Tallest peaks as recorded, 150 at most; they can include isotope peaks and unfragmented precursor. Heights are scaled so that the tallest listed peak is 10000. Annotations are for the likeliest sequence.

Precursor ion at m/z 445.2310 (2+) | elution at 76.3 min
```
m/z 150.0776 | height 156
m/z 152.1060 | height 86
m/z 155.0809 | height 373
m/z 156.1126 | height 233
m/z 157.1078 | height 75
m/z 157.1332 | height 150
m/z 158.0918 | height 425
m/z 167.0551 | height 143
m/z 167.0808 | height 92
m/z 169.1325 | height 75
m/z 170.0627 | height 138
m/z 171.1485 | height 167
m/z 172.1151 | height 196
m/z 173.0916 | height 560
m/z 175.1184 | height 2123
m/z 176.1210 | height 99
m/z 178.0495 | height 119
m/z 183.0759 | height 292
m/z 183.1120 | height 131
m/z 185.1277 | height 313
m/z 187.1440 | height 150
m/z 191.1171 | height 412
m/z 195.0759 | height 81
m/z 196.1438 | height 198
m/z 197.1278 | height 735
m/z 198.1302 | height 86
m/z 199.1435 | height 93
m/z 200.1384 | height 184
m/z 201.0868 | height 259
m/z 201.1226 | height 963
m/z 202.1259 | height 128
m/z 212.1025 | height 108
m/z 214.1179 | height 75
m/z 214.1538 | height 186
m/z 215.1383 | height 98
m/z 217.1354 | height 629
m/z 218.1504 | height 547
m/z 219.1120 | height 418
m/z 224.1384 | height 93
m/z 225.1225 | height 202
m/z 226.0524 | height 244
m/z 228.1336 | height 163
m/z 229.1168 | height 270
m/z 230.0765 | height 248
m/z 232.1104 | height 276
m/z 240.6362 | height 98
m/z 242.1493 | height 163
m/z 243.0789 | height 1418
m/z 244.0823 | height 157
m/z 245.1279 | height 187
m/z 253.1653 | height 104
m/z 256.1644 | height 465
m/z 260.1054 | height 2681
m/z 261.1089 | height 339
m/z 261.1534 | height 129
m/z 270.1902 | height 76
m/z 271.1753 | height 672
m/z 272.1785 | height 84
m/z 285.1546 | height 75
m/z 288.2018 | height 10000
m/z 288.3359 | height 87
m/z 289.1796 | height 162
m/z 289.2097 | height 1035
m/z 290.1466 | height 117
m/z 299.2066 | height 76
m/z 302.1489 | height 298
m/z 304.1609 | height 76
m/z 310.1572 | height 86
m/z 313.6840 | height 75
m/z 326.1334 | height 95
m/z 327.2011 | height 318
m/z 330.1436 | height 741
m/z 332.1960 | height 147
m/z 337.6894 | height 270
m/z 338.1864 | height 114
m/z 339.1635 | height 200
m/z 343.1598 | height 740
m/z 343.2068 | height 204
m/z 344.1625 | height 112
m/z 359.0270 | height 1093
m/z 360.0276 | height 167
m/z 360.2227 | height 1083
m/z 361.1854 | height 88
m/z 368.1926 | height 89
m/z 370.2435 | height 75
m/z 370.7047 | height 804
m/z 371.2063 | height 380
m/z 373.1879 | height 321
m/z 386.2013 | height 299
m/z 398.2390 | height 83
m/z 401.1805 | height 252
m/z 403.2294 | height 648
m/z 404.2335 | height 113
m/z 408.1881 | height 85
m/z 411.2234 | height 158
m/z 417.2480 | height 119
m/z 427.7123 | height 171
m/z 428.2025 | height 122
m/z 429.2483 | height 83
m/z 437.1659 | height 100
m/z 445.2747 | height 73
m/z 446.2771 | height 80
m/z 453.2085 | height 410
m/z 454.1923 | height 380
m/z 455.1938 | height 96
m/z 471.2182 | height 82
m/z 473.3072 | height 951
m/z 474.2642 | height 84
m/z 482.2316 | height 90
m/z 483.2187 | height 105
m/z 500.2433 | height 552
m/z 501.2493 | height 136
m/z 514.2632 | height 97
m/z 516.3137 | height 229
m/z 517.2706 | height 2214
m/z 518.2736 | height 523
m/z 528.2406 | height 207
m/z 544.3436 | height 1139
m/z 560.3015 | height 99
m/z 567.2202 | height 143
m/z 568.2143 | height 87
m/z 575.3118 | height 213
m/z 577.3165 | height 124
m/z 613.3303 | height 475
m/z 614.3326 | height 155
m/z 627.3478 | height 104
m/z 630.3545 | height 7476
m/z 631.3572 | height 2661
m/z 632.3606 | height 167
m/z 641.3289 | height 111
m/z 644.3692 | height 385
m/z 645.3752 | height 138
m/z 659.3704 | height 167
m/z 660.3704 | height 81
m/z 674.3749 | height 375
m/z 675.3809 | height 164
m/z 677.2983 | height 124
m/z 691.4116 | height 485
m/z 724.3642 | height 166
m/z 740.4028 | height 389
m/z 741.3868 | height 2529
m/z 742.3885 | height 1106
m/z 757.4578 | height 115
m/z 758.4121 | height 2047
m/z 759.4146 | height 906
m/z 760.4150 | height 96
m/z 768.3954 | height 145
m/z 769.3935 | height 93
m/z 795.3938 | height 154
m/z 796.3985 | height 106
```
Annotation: y1 175.1184, y2 288.2018, y3 403.2294, y4 517.2706, y5 630.3545, y6 758.4121, b2 260.1054, b3 373.1879, y1-H2O 157.1078, y1-NH3 158.0918, y2-H2O 270.1902, y2-NH3 271.1753, y3-NH3 386.2013, y4-NH3 500.2433, y5-NH3 613.3303, y6-H2O 740.4028, y6-NH3 741.3868, y6-H2O²⁺ 370.7047, b2-NH3 243.0789, a2 232.1104, internal LN-CO 200.1384, internal DL-CO 201.1226, internal QL-CO 214.1538, internal LN 228.1336, internal DL 229.1168, internal ND 230.0765, internal QL 242.1493, internal LND 343.1598, internal QLND 471.2182, y1 isotope 176.1210, internal DL-CO isotope 202.1259, b2-NH3 isotope 244.0823, b2 isotope 261.1089, y2-NH3 isotope 272.1785, internal LND isotope 344.1625, y6-H2O²⁺ isotope 371.2063, y3 isotope 404.2335, y4-NH3 isotope 501.2493, y4 isotope 518.2736, y5-NH3 isotope 614.3326, y5 isotope 631.3572, y5 2nd isotope 632.3606, y6-NH3 isotope 742.3885, y6 isotope 759.4146, y6 2nd isotope 760.4150
Ranked matches:
- MQLNDLR (confidence 0.99)
Modifications: none
Monoisotopic mass: 888.4487 Da
Error: -1.4 ppm
Species: Pseudomonas aeruginosa
Observed mass: 888.447 Da
Stretches of unproven order: none

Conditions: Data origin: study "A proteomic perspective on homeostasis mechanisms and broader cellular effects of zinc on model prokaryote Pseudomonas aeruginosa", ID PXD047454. Taxon: Pseudomonas aeruginosa PAO1. Conditions of this sample: material: cells; medium: M9 minimal medium; time: 16 h (mid-log phase). Digestion protease: trypsin. MS/MS acquired on Q Exactive.